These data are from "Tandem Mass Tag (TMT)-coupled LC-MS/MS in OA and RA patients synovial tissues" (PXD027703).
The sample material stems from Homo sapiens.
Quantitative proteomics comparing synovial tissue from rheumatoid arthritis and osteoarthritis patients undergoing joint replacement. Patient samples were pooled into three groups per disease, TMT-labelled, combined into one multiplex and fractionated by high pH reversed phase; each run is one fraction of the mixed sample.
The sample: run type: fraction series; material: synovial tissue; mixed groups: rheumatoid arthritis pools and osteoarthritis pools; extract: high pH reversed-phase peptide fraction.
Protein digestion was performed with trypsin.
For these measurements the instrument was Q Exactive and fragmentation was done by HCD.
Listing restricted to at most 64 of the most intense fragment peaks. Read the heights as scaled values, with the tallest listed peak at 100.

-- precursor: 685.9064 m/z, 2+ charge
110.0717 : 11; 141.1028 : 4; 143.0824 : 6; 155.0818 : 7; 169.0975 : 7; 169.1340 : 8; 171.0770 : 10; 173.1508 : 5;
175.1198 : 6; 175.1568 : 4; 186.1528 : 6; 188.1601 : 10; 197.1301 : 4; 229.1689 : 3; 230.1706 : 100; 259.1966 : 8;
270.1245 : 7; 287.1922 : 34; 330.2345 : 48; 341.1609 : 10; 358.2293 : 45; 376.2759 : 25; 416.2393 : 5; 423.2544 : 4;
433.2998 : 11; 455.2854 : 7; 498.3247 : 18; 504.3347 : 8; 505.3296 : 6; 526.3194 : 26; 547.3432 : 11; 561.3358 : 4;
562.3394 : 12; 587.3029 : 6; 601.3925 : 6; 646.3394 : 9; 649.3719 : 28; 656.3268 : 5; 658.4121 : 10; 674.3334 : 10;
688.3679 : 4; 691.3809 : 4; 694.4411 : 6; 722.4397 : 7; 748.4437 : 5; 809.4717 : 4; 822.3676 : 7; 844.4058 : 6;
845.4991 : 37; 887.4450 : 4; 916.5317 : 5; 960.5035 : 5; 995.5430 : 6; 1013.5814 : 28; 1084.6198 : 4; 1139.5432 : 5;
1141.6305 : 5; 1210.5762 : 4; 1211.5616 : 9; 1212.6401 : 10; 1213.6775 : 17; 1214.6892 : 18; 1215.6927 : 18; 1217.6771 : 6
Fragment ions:
141.1028: internal AP-CO
169.0975: internal AP
169.1340: internal PV-CO
197.1301: internal PV
230.1706: whole tag
259.1966: a1
287.1922: b1
330.2345: a2
358.2293: b2
376.2759: y1
423.2544: y6²⁺
455.2854: b3
498.3247: a4
526.3194: b4
562.3394: y3
649.3719: y4
694.4411: a6
722.4397: b6
748.4437: y5
809.4717: b7
845.4991: y6
916.5317: y7
995.5430: b9
1013.5814: y8
1084.6198: y9
Potential peptides:
1. (tmt)-GAPAPVSGEK(tmt) (prob. 99%)
PTMs: a TMT 6/10/11-plex tag on the N-terminus and a TMT 6/10/11-plex tag on K10
Elemental formula: C55[13C]8H105N13[15N]2O18
Theoretical neutral mass: 1369.7971 Da
Error: +0.8 ppm
Protein: Collagen alpha-3(VI) chain (COL6A3, P12111)
Position in protein: 1019-1028
Specificity: one end was not made by the enzyme